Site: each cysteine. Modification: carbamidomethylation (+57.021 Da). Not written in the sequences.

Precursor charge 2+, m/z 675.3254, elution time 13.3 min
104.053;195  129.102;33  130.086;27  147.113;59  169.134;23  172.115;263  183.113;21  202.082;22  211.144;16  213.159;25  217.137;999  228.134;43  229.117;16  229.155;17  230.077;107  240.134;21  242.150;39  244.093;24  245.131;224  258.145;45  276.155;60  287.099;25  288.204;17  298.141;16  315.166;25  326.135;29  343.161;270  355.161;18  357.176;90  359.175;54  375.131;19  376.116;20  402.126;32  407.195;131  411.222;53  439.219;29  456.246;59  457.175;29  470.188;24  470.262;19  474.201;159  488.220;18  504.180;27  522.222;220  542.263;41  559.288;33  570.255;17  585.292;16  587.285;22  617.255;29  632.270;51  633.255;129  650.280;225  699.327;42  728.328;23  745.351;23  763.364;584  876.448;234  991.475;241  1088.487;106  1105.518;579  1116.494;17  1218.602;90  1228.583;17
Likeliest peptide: MLNDILQDMEK
Confidence in the match: 80%
Could also be: MLNDLLQDMEK (20%)
Mass alone cannot separate the I and L versions.
Neutral mass: 1348.636 Da
Peak labels, taking the likeliest candidate: {"104.053": "M immonium", "129.102": "y1-H2O", "130.086": "y1-NH3", "147.113": "y1", "202.082": "internal ND-CO", "217.137": "a2", "228.134": "internal LN", "229.117": "internal DI", "230.077": "internal ND", "242.150": "internal LQ", "244.093": "internal QD", "245.131": "b2", "258.145": "y2-H2O", "276.155": "y2", "343.161": "internal LND", "357.176": "internal LQD", "359.175": "b3", "375.131": "internal QDM", "376.116": "internal DME", "407.195": "y3", "456.246": "internal LNDI", "457.175": "b4-NH3", "470.262": "internal DILQ", "474.201": "b4", "488.220": "internal LQDM", "522.222": "y4", "559.288": "a5", "570.255": "b5-NH3", "587.285": "b5", "632.270": "y5-H2O", "633.255": "y5-NH3", "650.280": "y5", "745.351": "y6-H2O", "763.364": "y6", "876.448": "y7", "991.475": "y8", "1088.487": "y9-NH3", "1105.518": "y9", "1218.602": "y10"}

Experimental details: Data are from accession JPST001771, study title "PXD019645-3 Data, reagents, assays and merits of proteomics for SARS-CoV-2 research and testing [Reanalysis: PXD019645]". Conditions of this sample: material: cells. Proteins were digested with trypsin. Data were collected on Orbitrap Fusion Lumos.